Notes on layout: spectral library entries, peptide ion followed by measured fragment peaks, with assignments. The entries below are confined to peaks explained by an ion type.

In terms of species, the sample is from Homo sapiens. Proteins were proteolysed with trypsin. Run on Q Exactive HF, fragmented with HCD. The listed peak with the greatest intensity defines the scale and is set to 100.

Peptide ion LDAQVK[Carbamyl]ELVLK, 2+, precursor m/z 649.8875
101.071; 30% imm(Q),
129.102; 41% y1-H2O,
130.086; 22% y1-NH3,
147.113; 60% y1,
159.076; 11% int. DA-CO,
187.071; 12% int. DA,
200.103; 54% int. AQ,
201.123; 47% a2,
228.134; 14% int. QV,
229.118; 100% b2,
260.197; 54% y2,
299.171; 24% int. AQV,
300.155; 29% b3,
315.130; 25% int. DAQ,
359.266; 27% y3,
410.203; 11% b4-H2O,
414.199; 11% int. DAQV,
428.213; 22% b4,
472.350; 23% y4,
513.302; 13% int. VK[Carbamyl]EL,
527.282; 12% b5,
583.383; 11% y5-H2O,
601.392; 34% y5,
755.466; 36% y6-NH3,
772.493; 36% y6,
854.535; 46% y7-NH3,
871.562; 35% y7,
982.594; 17% y8-NH3,
999.622; 10% y8,
1053.632; 17% y9-NH3,
1070.653; 10% y9,
1168.661; 13% y10-NH3
Est. probability: 90%